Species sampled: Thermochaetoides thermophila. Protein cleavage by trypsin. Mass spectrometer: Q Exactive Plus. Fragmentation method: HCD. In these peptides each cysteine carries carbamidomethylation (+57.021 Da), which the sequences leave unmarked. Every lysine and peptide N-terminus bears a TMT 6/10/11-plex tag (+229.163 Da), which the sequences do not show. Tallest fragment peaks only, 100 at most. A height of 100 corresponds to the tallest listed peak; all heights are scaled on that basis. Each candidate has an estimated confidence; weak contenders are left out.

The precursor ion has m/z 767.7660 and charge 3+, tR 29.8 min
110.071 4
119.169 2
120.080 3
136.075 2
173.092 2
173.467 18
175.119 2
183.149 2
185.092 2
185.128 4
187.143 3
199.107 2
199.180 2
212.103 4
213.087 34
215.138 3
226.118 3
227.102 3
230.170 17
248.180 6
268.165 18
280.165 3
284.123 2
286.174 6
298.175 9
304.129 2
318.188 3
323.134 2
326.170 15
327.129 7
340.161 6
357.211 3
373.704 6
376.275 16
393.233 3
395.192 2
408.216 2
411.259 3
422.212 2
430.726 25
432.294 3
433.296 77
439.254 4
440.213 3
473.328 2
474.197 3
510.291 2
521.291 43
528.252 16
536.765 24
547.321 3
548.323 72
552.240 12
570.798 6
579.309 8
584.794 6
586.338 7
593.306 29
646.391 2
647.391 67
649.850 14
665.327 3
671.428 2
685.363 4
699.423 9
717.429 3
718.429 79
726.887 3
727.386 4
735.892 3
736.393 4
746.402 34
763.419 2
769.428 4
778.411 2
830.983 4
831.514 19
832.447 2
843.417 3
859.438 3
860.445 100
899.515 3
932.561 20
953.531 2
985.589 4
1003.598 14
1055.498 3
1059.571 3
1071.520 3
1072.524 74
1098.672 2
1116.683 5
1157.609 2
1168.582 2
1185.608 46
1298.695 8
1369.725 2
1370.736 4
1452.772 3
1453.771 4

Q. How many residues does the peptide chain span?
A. A total of 17 residues.

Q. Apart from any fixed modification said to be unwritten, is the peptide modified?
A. No reportable modification.

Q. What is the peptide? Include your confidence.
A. {"YQPQNPDIIATLAVDGK": "99%"}

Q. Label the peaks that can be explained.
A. 136.08: Y immonium | 173.09: int AT | 185.09: int PD-28 | 185.13: int IA | 187.14: int TL-28 | 212.10: int NP | 213.09: int PD | 215.14: int TL | 226.12: int QP | 230.17: cleaved tag | 268.17: int IAT-18 | 286.17: int IAT | 326.17: int PDI | 327.13: int NPD | 340.16: int PQN | 357.21: int ATLA | 376.28: y1 | 393.23: b1 | 433.30: y2 | 439.25: int PDII | 440.21: int NPDI | 510.29: int PDIIA | 521.29: b2 | 548.32: y3 | 552.24: int PQNPD | 647.39: y4 | 665.33: int PQNPDI | 718.43: y5 | 746.40: b4 | 831.51: y6 | 832.45: a5 | 843.42: b5-17 | 860.45: b5 | 932.56: y7 | 985.59: y8-18 | 1003.60: y8 | 1055.50: b7-17 | 1072.52: b7 | 1098.67: y9-18 | 1116.68: y9 | 1157.61: a8 | 1168.58: b8-17 | 1185.61: b8 | 1298.70: b9 | 1369.73: b10 | 1452.77: b11-18 | 1453.77: b11-18 isotope